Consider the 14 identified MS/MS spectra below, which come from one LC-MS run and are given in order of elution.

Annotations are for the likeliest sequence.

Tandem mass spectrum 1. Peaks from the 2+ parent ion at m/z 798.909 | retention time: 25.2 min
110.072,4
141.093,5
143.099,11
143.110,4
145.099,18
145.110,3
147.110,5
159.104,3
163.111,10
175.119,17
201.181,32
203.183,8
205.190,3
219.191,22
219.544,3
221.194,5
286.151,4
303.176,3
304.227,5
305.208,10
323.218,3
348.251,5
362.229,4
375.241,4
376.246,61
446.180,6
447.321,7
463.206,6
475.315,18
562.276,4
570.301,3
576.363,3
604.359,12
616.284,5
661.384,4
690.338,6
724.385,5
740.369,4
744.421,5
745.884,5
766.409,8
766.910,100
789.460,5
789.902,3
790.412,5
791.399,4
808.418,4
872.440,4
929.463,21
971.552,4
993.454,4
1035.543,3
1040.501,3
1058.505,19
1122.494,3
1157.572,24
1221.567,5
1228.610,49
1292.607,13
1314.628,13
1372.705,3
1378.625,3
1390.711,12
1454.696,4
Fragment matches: 175.119 [y1]; 303.176 [y2]; 463.206 [y3]; 562.276 [y4]; 690.338 [y5]; 993.454 [y8]; 1122.494 [y9]; 1221.567 [y10]; 376.246 [b1]; 475.315 [b2]; 604.359 [b3]; 661.384 [b4]; 808.418 [b5]; 1035.543 [b7]; 286.151 [y2-NH3]; 446.180 [y3-NH3]; 872.440 [y7-CH4SO]; 929.463 [y8-CH4SO]; 1058.505 [y9-CH4SO]; 1157.572 [y10-CH4SO]; 744.421 [b5-CH4SO]; 348.251 [a1]; 447.321 [a2]; 576.363 [a3]; 766.910 [parent-CH4SO^2]; 789.902 [parent-H2O^2]
Ranking: {"[iTRAQ8plex]-AVEGM[Oxidation]VQVC[Carbamidomethyl]QR": "firm, 99%"}
Mods: an iTRAQ 8-plex tag on the N-terminus, oxidation on M5 and carbamidomethylation on C9
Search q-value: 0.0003
Neutral mass: 1595.803 Da

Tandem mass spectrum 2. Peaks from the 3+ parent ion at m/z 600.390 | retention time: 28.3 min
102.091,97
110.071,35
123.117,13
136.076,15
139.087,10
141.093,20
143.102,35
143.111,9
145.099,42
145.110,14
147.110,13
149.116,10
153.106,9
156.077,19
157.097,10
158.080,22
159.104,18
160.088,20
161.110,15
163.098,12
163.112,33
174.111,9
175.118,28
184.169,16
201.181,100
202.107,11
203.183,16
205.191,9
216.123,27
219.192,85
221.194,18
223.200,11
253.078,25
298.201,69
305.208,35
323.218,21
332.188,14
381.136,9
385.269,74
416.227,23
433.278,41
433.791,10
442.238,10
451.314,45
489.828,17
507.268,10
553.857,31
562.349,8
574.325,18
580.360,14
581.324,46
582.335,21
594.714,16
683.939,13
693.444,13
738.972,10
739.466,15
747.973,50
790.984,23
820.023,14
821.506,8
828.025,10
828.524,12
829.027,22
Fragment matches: 451.314 [y1]; 580.360 [y2]; 693.444 [y3]; 821.506 [y4]; 683.939 [y6^2]; 433.278 [b1]; 489.828 [b3^2]; 553.857 [b4^2]; 562.349 [y2-H2O]; 594.714 [parent-NH3^3]
Ranking: {"[iTRAQ8plex]-QK[iTRAQ8plex]LQLEK[iTRAQ8plex]": "good, 90%"}
Mods: an iTRAQ 8-plex tag on the N-terminus, an iTRAQ 8-plex tag on K2 and an iTRAQ 8-plex tag on K7
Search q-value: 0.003
Neutral mass: 1798.148 Da

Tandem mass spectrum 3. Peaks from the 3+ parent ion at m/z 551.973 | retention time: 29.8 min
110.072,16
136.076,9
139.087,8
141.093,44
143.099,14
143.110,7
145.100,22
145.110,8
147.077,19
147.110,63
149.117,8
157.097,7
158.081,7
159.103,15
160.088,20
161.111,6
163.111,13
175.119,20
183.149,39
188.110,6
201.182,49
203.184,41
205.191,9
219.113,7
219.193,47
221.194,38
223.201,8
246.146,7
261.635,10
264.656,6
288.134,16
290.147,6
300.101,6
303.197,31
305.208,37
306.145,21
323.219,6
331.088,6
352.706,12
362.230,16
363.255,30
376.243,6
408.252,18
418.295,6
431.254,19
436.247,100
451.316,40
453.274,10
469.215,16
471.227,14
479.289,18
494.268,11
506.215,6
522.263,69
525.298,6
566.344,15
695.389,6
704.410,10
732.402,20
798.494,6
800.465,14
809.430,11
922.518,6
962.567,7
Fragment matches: 451.316 [y1]; 566.344 [y2]; 695.389 [y3]; 809.430 [y4]; 922.518 [y5]; 362.230 [b1]; 522.263 [b2]; 732.402 [b4]; 494.268 [a2]; 704.410 [a4]
Ranking: {"[iTRAQ8plex]-GC[Carbamidomethyl]PILNEDK[iTRAQ8plex]": "firm, 99%"}
Mods: an iTRAQ 8-plex tag on the N-terminus, carbamidomethylation on C2 and an iTRAQ 8-plex tag on K9
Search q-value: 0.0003
Neutral mass: 1652.897 Da

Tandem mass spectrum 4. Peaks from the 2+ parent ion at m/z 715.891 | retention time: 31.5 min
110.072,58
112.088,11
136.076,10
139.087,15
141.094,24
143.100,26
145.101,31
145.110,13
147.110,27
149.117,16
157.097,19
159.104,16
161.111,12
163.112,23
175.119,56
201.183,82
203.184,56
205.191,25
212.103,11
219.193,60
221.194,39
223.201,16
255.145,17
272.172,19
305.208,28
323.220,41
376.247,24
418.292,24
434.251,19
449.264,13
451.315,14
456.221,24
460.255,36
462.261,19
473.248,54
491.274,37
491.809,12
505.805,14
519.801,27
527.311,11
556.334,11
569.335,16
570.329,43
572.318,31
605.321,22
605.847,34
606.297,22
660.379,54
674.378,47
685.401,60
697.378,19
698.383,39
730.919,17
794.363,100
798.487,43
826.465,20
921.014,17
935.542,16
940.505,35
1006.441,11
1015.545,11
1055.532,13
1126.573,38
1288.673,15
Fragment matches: 175.119 [y1]; 272.172 [y2]; 826.465 [y7]; 940.505 [y8]; 1055.532 [y9]; 376.247 [b1]; 491.274 [b2]; 605.321 [b3]; 255.145 [y2-NH3]; 112.088 [imm(R-NH3)]
Ranking: {"[iTRAQ8plex]-ADNPMVQVPR": "good, 90%"}
Mods: an iTRAQ 8-plex tag on the N-terminus
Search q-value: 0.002
Neutral mass: 1429.767 Da

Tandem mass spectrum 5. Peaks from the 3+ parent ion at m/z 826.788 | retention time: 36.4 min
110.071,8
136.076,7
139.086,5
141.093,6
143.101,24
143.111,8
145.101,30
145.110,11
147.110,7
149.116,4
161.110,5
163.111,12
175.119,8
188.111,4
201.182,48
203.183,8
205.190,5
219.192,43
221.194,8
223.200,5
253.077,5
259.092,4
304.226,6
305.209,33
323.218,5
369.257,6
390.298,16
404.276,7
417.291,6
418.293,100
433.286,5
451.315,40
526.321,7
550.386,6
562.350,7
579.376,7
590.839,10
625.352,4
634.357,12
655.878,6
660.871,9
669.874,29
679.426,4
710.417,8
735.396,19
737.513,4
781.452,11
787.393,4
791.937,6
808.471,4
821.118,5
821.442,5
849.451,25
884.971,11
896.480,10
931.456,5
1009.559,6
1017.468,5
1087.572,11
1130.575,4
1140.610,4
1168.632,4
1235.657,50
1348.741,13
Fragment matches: 451.315 [y1]; 579.376 [y2]; 710.417 [y3]; 781.452 [y4]; 896.480 [y5]; 1009.559 [y6]; 1140.610 [y7]; 737.513 [b1]; 369.257 [b1^2]; 433.286 [b2^2]; 526.321 [b4^2]; 590.839 [b5^2]; 634.357 [b6^2]; 669.874 [b7^2]; 735.396 [b8^2]; 791.937 [b9^2]; 849.451 [b10^2]; 884.971 [b11^2]; 562.350 [y2-NH3]; 625.352 [b6-H2O^2]; 660.871 [b7-H2O^2]; 821.118 [parent-NH3^3]
Ranking: {"[iTRAQ8plex]-K[iTRAQ8plex]QGEESAMLDAMQK[iTRAQ8plex]": "firm, 99%"}
Mods: an iTRAQ 8-plex tag on the N-terminus, an iTRAQ 8-plex tag on K1 and an iTRAQ 8-plex tag on K14
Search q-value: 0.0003
Neutral mass: 2477.342 Da

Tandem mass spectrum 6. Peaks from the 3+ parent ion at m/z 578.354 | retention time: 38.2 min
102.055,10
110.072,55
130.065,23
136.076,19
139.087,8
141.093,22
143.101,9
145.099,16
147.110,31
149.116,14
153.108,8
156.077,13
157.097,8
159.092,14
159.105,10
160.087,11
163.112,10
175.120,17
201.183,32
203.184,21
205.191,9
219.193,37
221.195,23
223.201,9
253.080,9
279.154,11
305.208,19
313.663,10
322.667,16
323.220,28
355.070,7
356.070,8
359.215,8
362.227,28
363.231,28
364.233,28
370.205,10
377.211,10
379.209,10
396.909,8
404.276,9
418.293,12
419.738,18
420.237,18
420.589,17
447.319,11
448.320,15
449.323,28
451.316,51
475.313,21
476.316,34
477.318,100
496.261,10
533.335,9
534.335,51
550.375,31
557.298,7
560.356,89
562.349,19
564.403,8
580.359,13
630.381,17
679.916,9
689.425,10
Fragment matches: 451.316 [y1]; 564.403 [y2]; 420.237 [b1]; 557.298 [b2]; 279.154 [b2^2]; 322.667 [b3^2]; 379.209 [b4^2]; 580.359 [y8-NH3^2]; 313.663 [b3-H2O^2]; 370.205 [b4-H2O^2]; 102.055 [imm(E)]; 110.072 [imm(H)]
Ranking: {"[iTRAQ8plex]-DHSIIVEALK[iTRAQ8plex]": "firm, 98%"}
Mods: an iTRAQ 8-plex tag on the N-terminus and an iTRAQ 8-plex tag on K10
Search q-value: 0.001
Neutral mass: 1732.040 Da

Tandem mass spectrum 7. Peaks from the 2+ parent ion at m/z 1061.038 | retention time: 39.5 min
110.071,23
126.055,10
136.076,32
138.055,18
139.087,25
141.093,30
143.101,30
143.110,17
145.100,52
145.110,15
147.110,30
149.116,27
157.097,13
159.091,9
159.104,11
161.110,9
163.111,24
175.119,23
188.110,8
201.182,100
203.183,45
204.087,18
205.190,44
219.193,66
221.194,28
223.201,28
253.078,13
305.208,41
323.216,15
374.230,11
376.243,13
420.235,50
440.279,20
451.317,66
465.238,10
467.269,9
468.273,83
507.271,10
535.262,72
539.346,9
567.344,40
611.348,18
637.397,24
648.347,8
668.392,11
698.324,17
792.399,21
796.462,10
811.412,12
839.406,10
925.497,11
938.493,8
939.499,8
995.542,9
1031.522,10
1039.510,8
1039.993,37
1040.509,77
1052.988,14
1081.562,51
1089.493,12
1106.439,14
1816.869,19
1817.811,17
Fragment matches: 451.317 [y1]; 637.397 [y2]; 1081.562 [y6]; 468.273 [b1]; 567.344 [b2]; 668.392 [b3]; 925.497 [b5]; 1040.509 [b6]; 440.279 [a1]; 539.346 [a2]; 136.076 [imm(Y)]; 159.091 [imm(W)]
Ranking: {"[iTRAQ8plex]-YVTQEDPSMEWK[iTRAQ8plex]": "firm, 99%"}
Mods: an iTRAQ 8-plex tag on the N-terminus and an iTRAQ 8-plex tag on K12
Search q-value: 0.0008
Neutral mass: 2120.061 Da

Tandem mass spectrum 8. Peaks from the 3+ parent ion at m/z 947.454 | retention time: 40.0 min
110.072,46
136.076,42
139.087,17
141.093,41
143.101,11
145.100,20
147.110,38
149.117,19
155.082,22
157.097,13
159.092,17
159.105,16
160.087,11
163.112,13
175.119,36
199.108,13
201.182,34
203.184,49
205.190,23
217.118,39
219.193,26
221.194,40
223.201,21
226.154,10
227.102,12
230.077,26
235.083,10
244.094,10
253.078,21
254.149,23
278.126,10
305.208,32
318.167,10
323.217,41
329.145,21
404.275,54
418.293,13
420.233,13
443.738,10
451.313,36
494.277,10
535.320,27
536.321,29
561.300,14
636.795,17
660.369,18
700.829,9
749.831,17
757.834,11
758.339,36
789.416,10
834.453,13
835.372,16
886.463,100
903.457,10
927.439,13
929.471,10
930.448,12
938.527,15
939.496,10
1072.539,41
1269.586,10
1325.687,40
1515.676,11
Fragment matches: 175.119 [y1]; 561.300 [y5]; 660.369 [y6]; 789.416 [y7]; 886.463 [y8]; 443.738 [y8^2]; 1072.539 [y9]; 1325.687 [y12]; 1515.676 [b11]; 254.149 [internal-PGV]; 136.076 [imm(Y)]; 159.092 [imm(W)]
Ranking: {"[iTRAQ8plex]-NYNTMGTADQDPGVWPEVGEISR": "good, 90%"}
Mods: an iTRAQ 8-plex tag on the N-terminus
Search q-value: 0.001
Neutral mass: 2839.340 Da

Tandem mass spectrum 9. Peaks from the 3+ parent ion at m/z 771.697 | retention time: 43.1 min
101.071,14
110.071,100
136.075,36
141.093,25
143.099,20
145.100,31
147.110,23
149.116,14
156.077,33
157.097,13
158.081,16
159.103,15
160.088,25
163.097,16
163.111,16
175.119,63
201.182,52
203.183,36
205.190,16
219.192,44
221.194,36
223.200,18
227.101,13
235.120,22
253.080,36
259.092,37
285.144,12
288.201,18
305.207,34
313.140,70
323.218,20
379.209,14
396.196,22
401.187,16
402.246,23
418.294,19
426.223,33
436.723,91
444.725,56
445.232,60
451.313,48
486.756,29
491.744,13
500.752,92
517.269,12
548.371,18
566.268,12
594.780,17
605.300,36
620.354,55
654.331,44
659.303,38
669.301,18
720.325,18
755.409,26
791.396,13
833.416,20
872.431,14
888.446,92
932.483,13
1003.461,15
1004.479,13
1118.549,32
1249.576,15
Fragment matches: 175.119 [y1]; 669.301 [y5]; 620.354 [b3]; 379.209 [b4^2]; 872.431 [b5]; 436.723 [b5^2]; 500.752 [b6^2]; 566.268 [b7^2]; 594.780 [b8^2]; 659.303 [b9^2]; 605.300 [y5-CH4SO]; 720.325 [y6-CH4SO]; 833.416 [y7-CH4SO]; 932.483 [y8-CH4SO]; 1118.549 [y10-CH4SO]; 1249.576 [y11-CH4SO]; 491.744 [b6-H2O^2]; 101.071 [imm(Q)]; 110.071 [imm(H)]
Ranking: {"[iTRAQ8plex]-SLDHDQMGEVLDAM[Oxidation]FER": "firm, 99%"}
Mods: an iTRAQ 8-plex tag on the N-terminus and oxidation on M14
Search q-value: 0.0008
Neutral mass: 2312.069 Da

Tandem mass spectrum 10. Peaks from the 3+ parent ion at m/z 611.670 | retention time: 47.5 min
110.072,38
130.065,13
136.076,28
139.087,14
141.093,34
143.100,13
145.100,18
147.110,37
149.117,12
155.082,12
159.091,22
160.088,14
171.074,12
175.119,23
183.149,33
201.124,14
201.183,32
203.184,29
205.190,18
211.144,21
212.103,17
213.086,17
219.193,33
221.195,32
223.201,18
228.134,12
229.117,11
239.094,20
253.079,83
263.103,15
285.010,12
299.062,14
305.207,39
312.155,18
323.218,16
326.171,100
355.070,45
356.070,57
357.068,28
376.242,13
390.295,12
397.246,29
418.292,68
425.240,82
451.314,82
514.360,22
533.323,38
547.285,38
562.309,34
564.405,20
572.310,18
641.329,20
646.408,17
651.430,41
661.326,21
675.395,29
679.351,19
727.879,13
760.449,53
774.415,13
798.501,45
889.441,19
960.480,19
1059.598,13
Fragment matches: 175.119 [y1]; 547.285 [y5]; 661.326 [y6]; 774.415 [y7]; 889.441 [y8]; 960.480 [y9]; 418.292 [b1]; 533.323 [b2]; 646.408 [b3]; 760.449 [b4]; 1059.598 [b7]; 390.295 [a1]
Ranking: {"[iTRAQ8plex]-IDINIADINPTSSR": "firm, 99%"}
Mods: an iTRAQ 8-plex tag on the N-terminus
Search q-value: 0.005
Neutral mass: 1831.988 Da

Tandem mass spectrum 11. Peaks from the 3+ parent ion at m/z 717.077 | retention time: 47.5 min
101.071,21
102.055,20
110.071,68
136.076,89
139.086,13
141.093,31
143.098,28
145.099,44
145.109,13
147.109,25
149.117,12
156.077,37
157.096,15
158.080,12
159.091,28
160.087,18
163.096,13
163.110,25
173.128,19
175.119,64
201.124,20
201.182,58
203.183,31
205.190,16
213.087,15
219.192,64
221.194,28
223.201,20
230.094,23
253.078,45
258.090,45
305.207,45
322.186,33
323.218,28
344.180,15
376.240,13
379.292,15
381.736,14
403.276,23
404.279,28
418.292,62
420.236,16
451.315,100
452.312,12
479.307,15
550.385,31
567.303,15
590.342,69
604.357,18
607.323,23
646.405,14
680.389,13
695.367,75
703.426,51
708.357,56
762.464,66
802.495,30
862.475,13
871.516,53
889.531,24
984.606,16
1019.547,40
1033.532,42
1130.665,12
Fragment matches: 451.315 [y1]; 550.385 [y2]; 762.464 [y4]; 381.736 [y4^2]; 1019.547 [y6]; 418.292 [b1]; 590.342 [b3]; 703.426 [b4]; 802.495 [b5]; 889.531 [b6]; 1130.665 [b8]; 871.516 [b6-H2O]; 984.606 [b7-H2O]; 101.071 [imm(Q)]
Ranking: {"[iTRAQ8plex]-LGDIVSIQPC[Carbamidomethyl]PDVK[iTRAQ8plex]": "firm, 99%"}
Mods: an iTRAQ 8-plex tag on the N-terminus, carbamidomethylation on C10 and an iTRAQ 8-plex tag on K14
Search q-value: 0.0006
Neutral mass: 2148.209 Da

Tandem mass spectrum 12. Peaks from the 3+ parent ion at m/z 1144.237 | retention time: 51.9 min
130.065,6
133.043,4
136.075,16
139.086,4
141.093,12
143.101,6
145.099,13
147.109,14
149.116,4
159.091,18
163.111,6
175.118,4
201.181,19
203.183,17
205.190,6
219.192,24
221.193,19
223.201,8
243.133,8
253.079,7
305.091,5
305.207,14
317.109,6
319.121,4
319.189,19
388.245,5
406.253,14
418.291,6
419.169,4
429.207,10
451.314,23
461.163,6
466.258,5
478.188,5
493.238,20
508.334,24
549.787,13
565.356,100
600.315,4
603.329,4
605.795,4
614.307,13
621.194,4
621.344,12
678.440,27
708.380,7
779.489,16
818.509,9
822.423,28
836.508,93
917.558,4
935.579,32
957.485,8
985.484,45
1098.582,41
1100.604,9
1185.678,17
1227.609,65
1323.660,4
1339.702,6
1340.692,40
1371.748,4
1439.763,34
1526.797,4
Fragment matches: 451.314 [y1]; 508.334 [y2]; 565.356 [y3]; 678.440 [y4]; 779.489 [y5]; 836.508 [y6]; 935.579 [y7]; 1185.678 [y9]; 1371.748 [y10]; 406.253 [b1]; 621.344 [b3]; 708.380 [b4]; 822.423 [b5]; 985.484 [b6]; 1098.582 [b7]; 1227.609 [b8]; 1340.692 [b9]; 1439.763 [b10]; 1526.797 [b11]; 818.509 [y6-H2O]; 917.558 [y7-H2O]; 603.329 [b3-H2O]; 1323.660 [b9-NH3]; 957.485 [a6]; 243.133 [internal-IE]; 305.091 [internal-SGC[Carbamidomethyl]]; 317.109 [internal-SND]; 133.043 [imm(C(cam))]; 136.075 [imm(Y)]; 159.091 [imm(W)]
Ranking: {"[iTRAQ8plex]-TSQSNYIEIVSNDSGC[Carbamidomethyl]WSYVGTIGGK[iTRAQ8plex]": "firm, 99%"}
Mods: an iTRAQ 8-plex tag on the N-terminus, carbamidomethylation on C16 and an iTRAQ 8-plex tag on K26
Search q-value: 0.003
Neutral mass: 3429.689 Da

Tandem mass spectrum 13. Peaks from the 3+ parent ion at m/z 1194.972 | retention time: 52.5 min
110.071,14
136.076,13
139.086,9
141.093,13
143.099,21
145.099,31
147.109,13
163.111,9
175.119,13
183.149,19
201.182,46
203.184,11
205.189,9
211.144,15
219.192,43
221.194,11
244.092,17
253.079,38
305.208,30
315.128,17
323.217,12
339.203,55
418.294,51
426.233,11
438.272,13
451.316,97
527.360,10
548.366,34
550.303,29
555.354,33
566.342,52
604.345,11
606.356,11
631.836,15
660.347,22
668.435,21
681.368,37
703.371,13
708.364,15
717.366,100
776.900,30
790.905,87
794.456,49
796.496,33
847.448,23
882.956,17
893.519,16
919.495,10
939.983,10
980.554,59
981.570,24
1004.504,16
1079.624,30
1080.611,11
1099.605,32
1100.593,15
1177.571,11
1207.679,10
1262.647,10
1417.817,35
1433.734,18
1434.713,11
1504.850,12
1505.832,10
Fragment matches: 451.316 [y1]; 566.342 [y2]; 681.368 [y3]; 794.456 [y4]; 893.519 [y5]; 980.554 [y6]; 1079.624 [y7]; 1207.679 [y8]; 604.345 [y8^2]; 1417.817 [y10]; 1504.850 [y11]; 418.294 [b1]; 555.354 [b2]; 668.435 [b3]; 796.496 [b4]; 1099.605 [b7]; 550.303 [b7^2]; 1262.647 [b8]; 631.836 [b8^2]; 660.347 [b9^2]; 1433.734 [b10]; 717.366 [b10^2]; 790.905 [b11^2]; 847.448 [b12^2]; 882.956 [b13^2]; 939.983 [b14^2]; 1004.504 [b15^2]; 708.364 [b10-H2O^2]; 527.360 [a2]; 183.149 [internal-PL-CO]; 211.144 [internal-PL]; 244.092 [internal-NE]; 315.128 [internal-ANE]; 339.203 [internal-PLQ]; 426.233 [internal-SPLQ]; 438.272 [internal-PLQV]; 110.071 [imm(H)]; 136.076 [imm(Y)]
Ranking: {"[iTRAQ8plex]-LHLQSTDYGNFLANEASPLQVSVIDDK[iTRAQ8plex]": "firm, 99%"}
Mods: an iTRAQ 8-plex tag on the N-terminus and an iTRAQ 8-plex tag on K27
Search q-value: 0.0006
Neutral mass: 3581.894 Da

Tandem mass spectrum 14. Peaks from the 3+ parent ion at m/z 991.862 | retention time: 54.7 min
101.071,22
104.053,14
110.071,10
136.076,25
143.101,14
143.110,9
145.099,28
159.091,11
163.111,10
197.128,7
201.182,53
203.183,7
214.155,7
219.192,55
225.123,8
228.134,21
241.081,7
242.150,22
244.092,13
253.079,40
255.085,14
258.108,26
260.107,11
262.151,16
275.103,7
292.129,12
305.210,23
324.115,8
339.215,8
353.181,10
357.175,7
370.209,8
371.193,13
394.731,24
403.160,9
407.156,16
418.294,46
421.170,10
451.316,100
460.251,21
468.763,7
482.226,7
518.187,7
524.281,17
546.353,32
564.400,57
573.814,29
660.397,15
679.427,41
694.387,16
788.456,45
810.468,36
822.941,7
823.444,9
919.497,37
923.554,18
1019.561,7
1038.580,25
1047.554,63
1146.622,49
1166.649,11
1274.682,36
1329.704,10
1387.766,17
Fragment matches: 451.316 [y1]; 564.400 [y2]; 679.427 [y3]; 810.468 [y4]; 923.554 [y5]; 1038.580 [y6]; 1329.704 [y8]; 418.294 [b1]; 546.353 [b2]; 660.397 [b3]; 788.456 [b4]; 919.497 [b5]; 1047.554 [b6]; 1146.622 [b7]; 1274.682 [b8]; 1387.766 [b9]; 1019.561 [a6]; 214.155 [internal-QL-CO]; 228.134 [internal-QV]; 242.150 [internal-QL]; 244.092 [internal-QD]; 258.108 [internal-QE]; 260.107 [internal-QM]; 292.129 [internal-YQ]; 353.181 [internal-LQE-H2O]; 357.175 [internal-QDL]; 370.209 [internal-QLQ]; 371.193 [internal-LQE]; 403.160 [internal-QEY-H2O]; 407.156 [internal-YQD]; 421.170 [internal-QEY]; 101.071 [imm(Q)]; 104.053 [imm(M)]; 136.076 [imm(Y)]; 305.210 [tag ion]
Ranking: {"[iTRAQ8plex]-LQNQMQVQLQEYQDLMDIK[iTRAQ8plex]": "firm, 99%"}
Mods: an iTRAQ 8-plex tag on the N-terminus and an iTRAQ 8-plex tag on K19
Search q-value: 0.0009
Neutral mass: 2972.564 Da

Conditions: The sample analysed here came from Penaeus vannamei. Sample details: material: hepatopancreas; treatment: white spot syndrome virus infection; time: 12 h post infection. Digested with trypsin. Measured on Q Exactive HF.